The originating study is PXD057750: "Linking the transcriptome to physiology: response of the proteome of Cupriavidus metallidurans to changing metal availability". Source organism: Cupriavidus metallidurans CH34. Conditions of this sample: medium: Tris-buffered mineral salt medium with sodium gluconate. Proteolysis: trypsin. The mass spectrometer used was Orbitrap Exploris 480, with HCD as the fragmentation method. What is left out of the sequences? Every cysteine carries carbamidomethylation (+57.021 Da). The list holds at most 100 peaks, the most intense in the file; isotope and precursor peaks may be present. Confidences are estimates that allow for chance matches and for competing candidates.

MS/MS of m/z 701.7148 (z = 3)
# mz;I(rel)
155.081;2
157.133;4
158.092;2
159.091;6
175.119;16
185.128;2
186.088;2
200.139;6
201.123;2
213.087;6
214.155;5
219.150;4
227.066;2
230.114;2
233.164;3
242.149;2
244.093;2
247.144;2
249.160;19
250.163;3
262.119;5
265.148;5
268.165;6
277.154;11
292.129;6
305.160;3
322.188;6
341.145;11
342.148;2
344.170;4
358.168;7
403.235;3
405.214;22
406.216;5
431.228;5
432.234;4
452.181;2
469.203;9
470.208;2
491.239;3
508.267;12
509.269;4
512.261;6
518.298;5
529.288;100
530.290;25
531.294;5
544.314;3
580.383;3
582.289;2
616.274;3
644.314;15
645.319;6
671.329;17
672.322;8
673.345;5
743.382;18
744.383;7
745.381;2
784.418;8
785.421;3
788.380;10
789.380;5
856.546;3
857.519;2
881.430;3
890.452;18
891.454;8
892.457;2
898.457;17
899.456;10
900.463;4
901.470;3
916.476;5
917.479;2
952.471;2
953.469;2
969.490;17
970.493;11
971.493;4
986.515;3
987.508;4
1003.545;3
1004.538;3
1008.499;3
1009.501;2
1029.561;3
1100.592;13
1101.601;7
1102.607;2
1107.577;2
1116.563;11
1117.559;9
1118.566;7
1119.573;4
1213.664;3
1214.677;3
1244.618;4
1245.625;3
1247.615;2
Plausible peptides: {"LAKPGLYLEDLFVDPAWR": 0.99}
Modified residues: none | Formula: C101H151N23O26 | Monoisotopic mass: 2102.1201 Da | Precursor error: +1.2 ppm | Bond coverage: 9 of 17 | Organism: Cupriavidus metallidurans | Peptide ends: one end was not made by the enzyme | Residues whose order the peaks leave open: L1-A2, K3-L6, Y7-L8, E9-D10, P15-W17
Fragment matches: 155.081 [internal-PG], 157.133 [a2], 158.092 [y1-NH3], 159.091 [imm. W], 175.119 [y1], 185.128 [b2], 200.139 [internal-AK], 213.087 [internal-DP], 219.150 [internal-FV-CO], 247.144 [internal-FV], 249.160 [internal-LY-CO], 250.163 [internal-LY-CO+i], 265.148 [y4²⁺], 268.165 [internal-PGL], 277.154 [internal-LY], 344.170 [y2-NH3], 431.228 [internal-PGLY], 512.261 [y4-NH3], 529.288 [y4], 530.290 [y4+i], 531.294 [y4+2i], 544.314 [internal-PGLYL], 580.383 [b6], 644.314 [y5], 645.319 [y5+i], 743.382 [y6], 744.383 [y6+i], 745.381 [y6+2i], 890.452 [y7], 891.454 [y7+i], 892.457 [y7+2i], 986.515 [y8-NH3], 1003.545 [y8], 1100.592 [b10], 1101.601 [b10+i], 1102.607 [b10+2i], 1247.615 [y10]